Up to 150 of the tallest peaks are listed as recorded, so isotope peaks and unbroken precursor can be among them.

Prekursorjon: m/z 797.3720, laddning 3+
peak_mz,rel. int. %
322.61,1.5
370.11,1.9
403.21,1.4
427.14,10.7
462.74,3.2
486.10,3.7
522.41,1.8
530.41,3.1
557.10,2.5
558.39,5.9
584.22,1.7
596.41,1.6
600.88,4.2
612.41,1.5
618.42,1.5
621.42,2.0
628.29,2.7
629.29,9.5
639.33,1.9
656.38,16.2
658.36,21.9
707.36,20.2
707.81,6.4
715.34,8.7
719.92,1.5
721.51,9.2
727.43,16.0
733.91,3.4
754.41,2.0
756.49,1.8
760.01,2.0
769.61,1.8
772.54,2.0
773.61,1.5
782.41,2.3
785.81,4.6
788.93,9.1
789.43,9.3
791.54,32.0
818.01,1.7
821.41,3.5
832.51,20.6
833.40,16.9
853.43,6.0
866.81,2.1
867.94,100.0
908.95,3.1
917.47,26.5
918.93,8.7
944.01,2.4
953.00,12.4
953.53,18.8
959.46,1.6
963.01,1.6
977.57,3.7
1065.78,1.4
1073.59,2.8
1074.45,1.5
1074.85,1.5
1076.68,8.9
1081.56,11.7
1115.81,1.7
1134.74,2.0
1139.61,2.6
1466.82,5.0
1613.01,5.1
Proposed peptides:
1) IDQEAVASYVGGEFAPN[Deamidated]GGAHSGR - fairly high
Modifications: deamidation on N17
Formula: C102H152N30O37
Calculated monoisotopic mass: 2389.0935 Da
Precursor mass error: +0.3 ppm
Intensity explained: 66%
Bond coverage: 12 of 23
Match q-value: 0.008
Precursor neutral mass: 2389.094 Da
Residues the ladder does not order: I1-D2, Q3-E4, E13-F14, P16-R24
Peak identities: 427.14: y_9(2+); 462.74: y_10(2+); 600.88: y_12(2+); 628.29: a_6; 629.29: y_13(2+); 656.38: b_6; 707.36: y_15(2+); 721.51: y_22(3+); 727.43: b_7; 733.91: b_14(2+); 788.93: y_16(2+); 791.54: p-H2O(3+); 832.51: y_17(2+); 853.43: y_9; 867.94: y_18(2+); 917.47: y_19(2+); 944.01: y_20-H2O(2+); 953.00: y_20(2+); 977.57: b_9; 1076.68: b_10; 1081.56: y_22(2+); 1466.82: b_14

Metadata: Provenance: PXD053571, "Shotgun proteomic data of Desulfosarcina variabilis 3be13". Biological source: Desulfosarcina variabilis str. Montpellier. Desulfosarcina variabilis 3be13, a sulfate-reducing bacterium, was grown on different organic substrates and analysed by shotgun proteomics. The design compares protein abundance across substrate adaptation conditions with biological replicates. Sample conditions: strain: 3be13; material: cell pellet. Enzymatic digestion was performed using trypsin. Acquisition was done on Bruker Daltonics amaZon series. Fragment masses are of low resolution, good to about 0.5 m/z.